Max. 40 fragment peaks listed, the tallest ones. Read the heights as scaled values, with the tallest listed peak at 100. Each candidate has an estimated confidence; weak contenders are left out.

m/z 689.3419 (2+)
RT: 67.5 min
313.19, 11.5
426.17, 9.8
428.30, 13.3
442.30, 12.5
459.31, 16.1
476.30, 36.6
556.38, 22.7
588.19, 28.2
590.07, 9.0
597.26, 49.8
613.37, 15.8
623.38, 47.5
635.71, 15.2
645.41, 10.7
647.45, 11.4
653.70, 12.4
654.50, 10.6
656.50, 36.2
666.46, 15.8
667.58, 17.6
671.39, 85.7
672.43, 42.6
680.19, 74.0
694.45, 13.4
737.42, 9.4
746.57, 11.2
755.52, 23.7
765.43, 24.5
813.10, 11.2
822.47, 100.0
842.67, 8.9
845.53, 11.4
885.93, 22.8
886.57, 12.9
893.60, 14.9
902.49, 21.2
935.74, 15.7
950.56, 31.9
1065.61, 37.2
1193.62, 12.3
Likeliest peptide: ALQDGAGAAFYQR[Label:13C(6)15N(4)], near certain
Chemical formula: C54[13C]6H90N14[15N]4O19
Error: -1.4 ppm
Explained intensity: 60%
Backbone bonds with an ion: 9 of 12
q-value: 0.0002
From protein: UDP-N-acetylmuramoyl-tripeptide--D-alanyl-D-alanine ligase (murF, A0A0H3KHX6)
Location: 59-71
Species: Staphylococcus aureus
Precursor neutral mass: 1376.669 Da
Residues whose order the peaks leave open: A1-L2, Y11-R13
Assignments:
822.47  y7
680.19  prec-H2O^2
597.26  y11^2
623.38  y4
1065.61  y10
476.30  y3
950.56  y9
765.43  y6
755.52  b9
556.38  b6
902.49  b10
459.31  y3-NH3
666.46  b8-H2O
613.37  b7
893.60  y8
694.45  y5
428.30  b4
1193.62  y11 or b12
313.19  y2 or b3
737.42  b9-H2O

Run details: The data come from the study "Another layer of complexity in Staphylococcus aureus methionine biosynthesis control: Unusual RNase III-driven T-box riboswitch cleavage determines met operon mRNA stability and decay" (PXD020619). The specimen is from Staphylococcus aureus subsp. aureus str. Newman. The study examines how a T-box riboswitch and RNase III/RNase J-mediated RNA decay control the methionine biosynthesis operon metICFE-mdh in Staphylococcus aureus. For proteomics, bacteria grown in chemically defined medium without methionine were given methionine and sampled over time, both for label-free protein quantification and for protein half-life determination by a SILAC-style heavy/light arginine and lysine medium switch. The protease used was trypsin. The technique used to fragment the peptides was CID. The fragment scans are low resolution (about ±0.5 m/z).